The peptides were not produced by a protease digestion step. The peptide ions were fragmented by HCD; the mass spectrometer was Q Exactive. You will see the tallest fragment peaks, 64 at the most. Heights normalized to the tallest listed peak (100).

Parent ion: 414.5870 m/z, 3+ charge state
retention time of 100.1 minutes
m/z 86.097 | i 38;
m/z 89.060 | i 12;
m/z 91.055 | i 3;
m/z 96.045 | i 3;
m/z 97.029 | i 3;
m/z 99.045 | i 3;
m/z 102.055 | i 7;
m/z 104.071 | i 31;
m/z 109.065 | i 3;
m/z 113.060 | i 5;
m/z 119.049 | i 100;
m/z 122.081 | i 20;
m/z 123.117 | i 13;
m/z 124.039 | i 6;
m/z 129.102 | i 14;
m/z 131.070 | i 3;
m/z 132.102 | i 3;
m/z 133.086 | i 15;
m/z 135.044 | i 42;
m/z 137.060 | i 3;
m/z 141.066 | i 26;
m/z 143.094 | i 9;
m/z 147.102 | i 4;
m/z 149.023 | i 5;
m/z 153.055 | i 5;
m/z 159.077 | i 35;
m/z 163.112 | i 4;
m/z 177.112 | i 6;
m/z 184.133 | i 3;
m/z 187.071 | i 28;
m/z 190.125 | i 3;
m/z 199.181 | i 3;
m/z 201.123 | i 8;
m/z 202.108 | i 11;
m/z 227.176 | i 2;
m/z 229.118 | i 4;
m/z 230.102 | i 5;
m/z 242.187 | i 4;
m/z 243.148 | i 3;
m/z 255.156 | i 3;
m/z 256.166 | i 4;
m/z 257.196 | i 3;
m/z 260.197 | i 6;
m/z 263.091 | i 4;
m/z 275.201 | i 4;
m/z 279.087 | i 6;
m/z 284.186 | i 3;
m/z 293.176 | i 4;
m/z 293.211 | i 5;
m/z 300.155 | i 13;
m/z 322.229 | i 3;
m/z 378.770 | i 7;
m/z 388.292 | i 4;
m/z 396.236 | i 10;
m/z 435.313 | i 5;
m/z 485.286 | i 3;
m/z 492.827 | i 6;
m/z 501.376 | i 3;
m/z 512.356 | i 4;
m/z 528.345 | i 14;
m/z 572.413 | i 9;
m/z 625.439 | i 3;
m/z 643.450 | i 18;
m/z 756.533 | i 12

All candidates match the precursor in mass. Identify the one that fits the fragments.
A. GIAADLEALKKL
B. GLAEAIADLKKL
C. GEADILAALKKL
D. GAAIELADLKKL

Choose C, GEADILAALKKL. Tally of matched b and y ions: 5 for A, 4 for B, 13 for C and 4 for D.

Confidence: 0.99
What each peak is: 132.10 is y_1, 260.20 is y_2, 388.29 is y_3, 501.38 is y_4, 572.41 is y_5, 643.45 is y_6, 322.23 is y_6++, 756.53 is y_7, 378.77 is y_7++, 435.31 is y_8++, 492.83 is y_9++, 528.35 is y_10++, 187.07 is b_2, 242.19 is y_2-H2O, 159.08 is a_2, 256.17 is internal LAA, 300.16 is internal ADI, 86.10 is immonium L/I, 102.06 is immonium E